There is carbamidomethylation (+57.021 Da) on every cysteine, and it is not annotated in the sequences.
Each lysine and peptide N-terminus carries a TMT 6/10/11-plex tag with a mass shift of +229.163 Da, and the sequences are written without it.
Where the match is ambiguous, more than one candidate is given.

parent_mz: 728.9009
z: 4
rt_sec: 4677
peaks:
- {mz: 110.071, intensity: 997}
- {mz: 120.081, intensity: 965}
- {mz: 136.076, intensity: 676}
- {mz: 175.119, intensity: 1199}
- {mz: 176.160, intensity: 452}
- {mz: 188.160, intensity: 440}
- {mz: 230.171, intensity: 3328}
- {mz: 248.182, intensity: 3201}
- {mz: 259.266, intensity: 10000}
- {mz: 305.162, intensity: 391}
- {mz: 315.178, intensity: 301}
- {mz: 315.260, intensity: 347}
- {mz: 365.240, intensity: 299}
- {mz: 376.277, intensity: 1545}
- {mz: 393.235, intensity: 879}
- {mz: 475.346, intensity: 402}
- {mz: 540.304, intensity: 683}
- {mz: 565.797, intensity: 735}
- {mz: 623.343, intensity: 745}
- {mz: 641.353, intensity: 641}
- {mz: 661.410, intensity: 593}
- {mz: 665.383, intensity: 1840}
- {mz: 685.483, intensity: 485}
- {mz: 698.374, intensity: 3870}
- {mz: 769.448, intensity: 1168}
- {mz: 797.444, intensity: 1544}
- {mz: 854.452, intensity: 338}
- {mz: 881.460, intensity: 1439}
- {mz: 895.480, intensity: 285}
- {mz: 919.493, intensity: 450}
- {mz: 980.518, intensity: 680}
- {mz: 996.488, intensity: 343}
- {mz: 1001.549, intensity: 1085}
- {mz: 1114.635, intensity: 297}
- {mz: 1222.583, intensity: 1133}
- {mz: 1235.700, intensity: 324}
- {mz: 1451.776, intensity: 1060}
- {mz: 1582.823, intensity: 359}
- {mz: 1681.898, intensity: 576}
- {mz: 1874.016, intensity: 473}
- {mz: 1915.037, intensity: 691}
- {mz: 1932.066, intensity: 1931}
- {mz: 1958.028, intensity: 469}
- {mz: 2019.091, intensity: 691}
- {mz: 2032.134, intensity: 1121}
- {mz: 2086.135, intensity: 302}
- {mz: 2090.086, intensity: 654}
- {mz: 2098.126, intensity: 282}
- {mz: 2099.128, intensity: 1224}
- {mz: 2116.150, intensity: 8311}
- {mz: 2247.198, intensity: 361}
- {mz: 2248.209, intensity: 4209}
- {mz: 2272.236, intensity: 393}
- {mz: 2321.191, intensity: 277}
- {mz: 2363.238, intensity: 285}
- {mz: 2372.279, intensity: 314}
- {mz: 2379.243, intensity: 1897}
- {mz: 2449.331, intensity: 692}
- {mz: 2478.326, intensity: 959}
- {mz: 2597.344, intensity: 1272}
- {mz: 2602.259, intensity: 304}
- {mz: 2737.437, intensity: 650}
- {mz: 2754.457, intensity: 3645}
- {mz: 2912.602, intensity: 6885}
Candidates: {"YFTGVPSPVKRPEDTDMVIFR": "99%"}
PTMs: only the fixed ones
Molecular formula: C128[13C]8H212N30[15N]2O36S
Precursor mass error: +2.5 ppm
Bonds covered: 14 of 20
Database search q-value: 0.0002
Source protein: Isocitrate dehydrogenase [NADP] (icd, P39126)
Protein positions: 124-144
Neutral mass: 2911.574 Da
Order not shown by the fragments: P8-R11, P12-E13, T15-D16, I19-F20
Fragment assignments:
120.081  immonium F
136.076  immonium Y
175.119  y(1)
230.171  cleaved tag
305.162  y(2)-NH3
365.240  a(1)
393.235  b(1)
540.304  b(2)
623.343  b(3)-H2O
641.353  b(3)
665.383  y(5)
698.374  b(4)
769.448  a(5)
797.444  b(5)
881.460  y(7)
996.488  y(8)
1222.583  y(10)
1915.037  y(14)-NH3
1932.066  y(14)
2019.091  y(15)
2032.134  b(14)
2098.126  y(16)-H2O
2099.128  y(16)-NH3
2116.150  y(16)
2248.209  b(16)
2272.236  y(18)
2379.243  b(17)
2478.326  b(18)
2912.602  p

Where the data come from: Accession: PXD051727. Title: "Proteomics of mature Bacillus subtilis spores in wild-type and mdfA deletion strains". Organism of origin: Bacillus subtilis PY79. The study asks how metabolic differentiation during sporulation, which depends on the mdfA (yjbA) gene, affects the proteome of mature Bacillus subtilis spores. Wild-type and mdfA deletion spores were labelled with two TMT10plex tags (129C and 130N), combined, and split into eight high-pH reversed-phase fractions. The sample: strain: PY79; material: mature spores; extract: high pH reversed-phase peptide fraction; fraction: 7. Protease used: trypsin. The peptides were measured on Orbitrap Fusion.